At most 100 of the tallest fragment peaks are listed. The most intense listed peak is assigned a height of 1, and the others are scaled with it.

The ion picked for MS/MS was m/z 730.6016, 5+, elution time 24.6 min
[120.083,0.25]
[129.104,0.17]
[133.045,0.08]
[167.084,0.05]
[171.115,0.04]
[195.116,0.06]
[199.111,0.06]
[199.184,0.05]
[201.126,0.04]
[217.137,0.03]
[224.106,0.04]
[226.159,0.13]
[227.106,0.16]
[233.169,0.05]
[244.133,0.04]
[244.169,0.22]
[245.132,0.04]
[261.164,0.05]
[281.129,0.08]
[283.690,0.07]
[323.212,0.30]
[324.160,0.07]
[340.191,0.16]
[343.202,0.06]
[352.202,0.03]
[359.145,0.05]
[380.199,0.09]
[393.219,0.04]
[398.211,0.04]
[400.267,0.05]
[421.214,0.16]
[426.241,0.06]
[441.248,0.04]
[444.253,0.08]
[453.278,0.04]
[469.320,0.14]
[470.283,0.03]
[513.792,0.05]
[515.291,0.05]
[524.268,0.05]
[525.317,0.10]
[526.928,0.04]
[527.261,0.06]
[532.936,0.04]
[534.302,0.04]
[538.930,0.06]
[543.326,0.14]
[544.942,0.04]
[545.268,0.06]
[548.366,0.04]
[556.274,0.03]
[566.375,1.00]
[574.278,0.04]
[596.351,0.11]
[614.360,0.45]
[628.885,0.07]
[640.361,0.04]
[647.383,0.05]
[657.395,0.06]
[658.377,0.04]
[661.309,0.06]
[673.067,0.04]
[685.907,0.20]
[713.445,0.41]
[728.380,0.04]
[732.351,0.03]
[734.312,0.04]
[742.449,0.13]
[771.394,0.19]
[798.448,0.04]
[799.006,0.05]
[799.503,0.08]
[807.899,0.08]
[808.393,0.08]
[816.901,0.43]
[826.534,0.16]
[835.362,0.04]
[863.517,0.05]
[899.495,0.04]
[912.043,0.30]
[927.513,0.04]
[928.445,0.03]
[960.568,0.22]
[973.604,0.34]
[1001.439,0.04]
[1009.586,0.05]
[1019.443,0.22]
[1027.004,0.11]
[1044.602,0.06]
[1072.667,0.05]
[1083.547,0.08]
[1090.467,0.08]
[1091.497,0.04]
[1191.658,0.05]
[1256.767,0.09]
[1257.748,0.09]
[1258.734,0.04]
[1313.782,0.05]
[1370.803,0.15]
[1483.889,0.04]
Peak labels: none
First choice: no peptide assigned

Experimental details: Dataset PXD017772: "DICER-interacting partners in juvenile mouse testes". Biological source: Mus musculus. Sample conditions: material: testis lysate; time: 17-18 days postpartum; treatment: anti-DICER immunoprecipitation; extract: immunoprecipitate, on-bead trypsin digest. The protease used was trypsin. Instrument = Q Exactive HF-X; fragmentation = HCD.